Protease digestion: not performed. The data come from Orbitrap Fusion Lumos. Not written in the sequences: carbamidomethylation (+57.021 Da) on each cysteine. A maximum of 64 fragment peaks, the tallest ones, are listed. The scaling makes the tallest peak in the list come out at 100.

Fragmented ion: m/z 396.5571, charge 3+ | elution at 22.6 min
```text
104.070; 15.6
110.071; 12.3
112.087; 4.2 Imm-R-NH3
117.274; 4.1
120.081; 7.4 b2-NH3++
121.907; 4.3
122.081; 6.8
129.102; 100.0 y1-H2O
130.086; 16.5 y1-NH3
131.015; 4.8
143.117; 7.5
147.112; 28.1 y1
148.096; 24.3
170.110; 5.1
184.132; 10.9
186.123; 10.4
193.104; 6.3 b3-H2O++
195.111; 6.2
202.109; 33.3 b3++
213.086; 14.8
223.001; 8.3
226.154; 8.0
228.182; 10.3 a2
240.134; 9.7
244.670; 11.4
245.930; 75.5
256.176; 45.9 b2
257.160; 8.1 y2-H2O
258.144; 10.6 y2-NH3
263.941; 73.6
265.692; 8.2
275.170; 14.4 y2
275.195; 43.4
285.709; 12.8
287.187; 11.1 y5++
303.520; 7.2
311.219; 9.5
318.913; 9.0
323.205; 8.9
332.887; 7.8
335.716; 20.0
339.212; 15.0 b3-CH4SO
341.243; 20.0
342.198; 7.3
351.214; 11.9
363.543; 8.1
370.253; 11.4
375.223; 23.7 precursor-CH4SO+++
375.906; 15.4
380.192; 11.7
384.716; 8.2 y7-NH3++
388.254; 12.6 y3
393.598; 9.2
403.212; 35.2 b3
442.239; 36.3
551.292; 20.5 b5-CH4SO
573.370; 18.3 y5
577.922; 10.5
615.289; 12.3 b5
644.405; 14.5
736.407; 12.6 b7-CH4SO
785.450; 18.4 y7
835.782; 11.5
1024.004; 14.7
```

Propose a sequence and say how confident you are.
RVM[+15.9949]PDGKIQK [0.99]

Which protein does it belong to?
Phenylalanine--tRNA ligase beta subunit (FARSB, Q9NSD9), residues 98 to 107.